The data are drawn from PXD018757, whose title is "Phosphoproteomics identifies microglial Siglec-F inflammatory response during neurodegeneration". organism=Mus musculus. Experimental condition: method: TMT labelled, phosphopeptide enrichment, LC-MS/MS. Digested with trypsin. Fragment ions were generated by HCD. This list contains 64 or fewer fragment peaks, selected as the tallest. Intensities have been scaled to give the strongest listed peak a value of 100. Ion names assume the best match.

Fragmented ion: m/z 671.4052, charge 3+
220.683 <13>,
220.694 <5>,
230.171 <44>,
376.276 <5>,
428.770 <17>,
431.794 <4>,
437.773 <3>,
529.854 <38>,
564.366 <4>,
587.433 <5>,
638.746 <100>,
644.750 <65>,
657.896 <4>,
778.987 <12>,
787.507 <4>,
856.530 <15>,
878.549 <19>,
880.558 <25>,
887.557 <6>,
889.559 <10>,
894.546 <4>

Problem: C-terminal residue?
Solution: It is lysine (K).

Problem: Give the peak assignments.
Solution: 376.28 [y_1 +K[TMT6plex]], 431.79 [y_3^2+ +K[TMT6plex]E], 529.85 [y_5^2+ +PV], 587.43 [b_1 +[TMT6plex]-K[TMT6plex]], 787.51 [b_3 +AE], 564.37 [y_6-98^2+], 856.53 [b_4-98], 428.77 [b_4-98^2+], 638.75 [precursor-98^3+], 230.17 [whole tag]

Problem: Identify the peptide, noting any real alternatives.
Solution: [TMT6plex]-K[TMT6plex]AES[Phospho]PVK[TMT6plex]EK[TMT6plex]
P(correct): 99%

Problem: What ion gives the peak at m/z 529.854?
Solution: The signal at m/z 529.854 is annotated y_5^2+: the last 5 residues (PVKEK), charge 2+.